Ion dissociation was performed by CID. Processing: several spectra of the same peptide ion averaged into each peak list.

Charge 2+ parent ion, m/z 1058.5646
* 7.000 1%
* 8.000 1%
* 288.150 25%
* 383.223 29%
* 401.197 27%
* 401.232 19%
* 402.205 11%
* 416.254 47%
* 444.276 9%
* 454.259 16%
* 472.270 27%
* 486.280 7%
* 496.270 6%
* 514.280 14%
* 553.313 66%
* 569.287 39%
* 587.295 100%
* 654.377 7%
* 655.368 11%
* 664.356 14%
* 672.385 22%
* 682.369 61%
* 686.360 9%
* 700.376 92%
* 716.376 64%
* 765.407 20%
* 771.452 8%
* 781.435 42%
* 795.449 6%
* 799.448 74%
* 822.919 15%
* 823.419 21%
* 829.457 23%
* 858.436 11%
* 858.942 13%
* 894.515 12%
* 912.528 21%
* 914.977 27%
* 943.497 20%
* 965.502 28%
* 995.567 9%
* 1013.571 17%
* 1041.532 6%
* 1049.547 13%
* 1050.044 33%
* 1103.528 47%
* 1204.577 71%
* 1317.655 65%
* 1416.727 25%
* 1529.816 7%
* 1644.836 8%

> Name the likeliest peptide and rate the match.
SVTLADIVLTC(cam)NLYHGIAR
Match confidence: 99%

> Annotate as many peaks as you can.
416.254: y(4)+
553.313: y(5)+
716.376: y(6)+
829.457: y(7)+
943.497: y(8)+
1103.528: y(9)+
1204.577: y(10)+
1317.655: y(11)+
1416.727: y(12)+
1529.816: y(13)+
765.407: y(13)++
1644.836: y(14)+
822.919: y(14)++
858.436: y(15)++
914.977: y(16)++
965.502: y(17)++
288.150: b(3)+
401.232: b(4)+
472.270: b(5)+
587.295: b(6)+
700.376: b(7)+
799.448: b(8)+
912.528: b(9)+
1013.571: b(10)+
383.223: b(4)-H2O+
454.259: b(5)-H2O+
569.287: b(6)-H2O+
682.369: b(7)-H2O+
781.435: b(8)-H2O+
894.515: b(9)-H2O+
995.567: b(10)-H2O+
444.276: a(5)+
672.385: a(7)+
771.452: a(8)+
1049.547: parent-H2O++
1050.044: parent-NH3++
401.197: internal-TLAD
402.205: internal-TLAD iso1
823.419: y(14)++ iso1
858.942: y(15)++ iso1

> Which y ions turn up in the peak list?
y4, y5, y6, y7, y8, y9, y10, y11, y12, y13, y14, y15, y16 and y17.

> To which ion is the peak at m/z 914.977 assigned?
m/z: 914.977 | Ion: y(16)++ | Description: the last 16 residues (LADIVLTCNLYHGIAR), charge 2+

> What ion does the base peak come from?
What appears at m/z 587.295 is b(6)+, namely the first 6 residues (SVTLAD), charge 1+.

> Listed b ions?
b3, b4, b5, b6, b7, b8, b9 and b10.